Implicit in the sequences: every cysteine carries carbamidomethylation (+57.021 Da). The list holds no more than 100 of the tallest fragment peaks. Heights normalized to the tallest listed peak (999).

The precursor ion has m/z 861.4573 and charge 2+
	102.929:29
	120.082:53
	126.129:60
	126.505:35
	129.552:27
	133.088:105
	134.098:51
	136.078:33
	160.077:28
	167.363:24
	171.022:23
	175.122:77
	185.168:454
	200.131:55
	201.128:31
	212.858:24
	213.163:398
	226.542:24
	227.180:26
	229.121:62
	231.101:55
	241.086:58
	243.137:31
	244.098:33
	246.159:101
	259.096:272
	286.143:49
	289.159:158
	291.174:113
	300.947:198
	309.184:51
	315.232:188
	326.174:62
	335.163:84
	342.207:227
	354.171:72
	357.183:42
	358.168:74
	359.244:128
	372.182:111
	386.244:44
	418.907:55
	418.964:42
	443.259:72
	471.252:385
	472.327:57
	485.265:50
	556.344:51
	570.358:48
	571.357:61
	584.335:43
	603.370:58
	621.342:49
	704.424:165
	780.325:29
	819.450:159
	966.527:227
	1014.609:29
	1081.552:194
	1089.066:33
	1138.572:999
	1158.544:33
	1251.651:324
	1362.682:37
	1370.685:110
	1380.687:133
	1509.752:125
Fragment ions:
y1 175.122
y2 246.159
y3 359.244
y4 472.327
y5 603.370
y6 704.424
y7 819.450
y8 966.527
y9 1081.552
y10 1138.572
y11 1251.651
y12 1380.687
y13 1509.752
b2 213.163
b3 342.207
b4 471.252
b5 584.335
y12-H2O 1362.682
a2 185.168
a4 443.259
a5 556.344
internal VE-CO 201.128
internal II 227.180
internal VE 229.121
internal EE-CO 231.101
internal EE-H2O 241.086
internal EI 243.137
internal EE 259.096
internal IGD 286.143
internal EEI-H2O 354.171
internal VEE 358.168
internal EEI 372.182
imm F 120.082
First choice: LVEEIGDFDTMIIAR (99%)
PTMs: none; Precursor mass error: +17.1 ppm; Intensity explained: 72%; Cleavages seen: 13 of 14; Measured neutral mass: 1720.900 Da; Order not fixed by the main ion series: L1-V2

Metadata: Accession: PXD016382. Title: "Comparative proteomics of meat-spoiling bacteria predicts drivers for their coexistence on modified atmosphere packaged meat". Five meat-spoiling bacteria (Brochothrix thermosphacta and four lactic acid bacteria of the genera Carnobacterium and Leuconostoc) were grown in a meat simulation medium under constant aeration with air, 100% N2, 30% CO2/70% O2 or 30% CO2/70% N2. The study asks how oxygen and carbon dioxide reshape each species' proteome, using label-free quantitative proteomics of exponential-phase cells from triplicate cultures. Conditions of this sample: material: bacterial cells; medium: meat simulation medium; time: exponential growth phase. Digested with trypsin. Fragmentation: HCD; instrument: Q Exactive HF-X.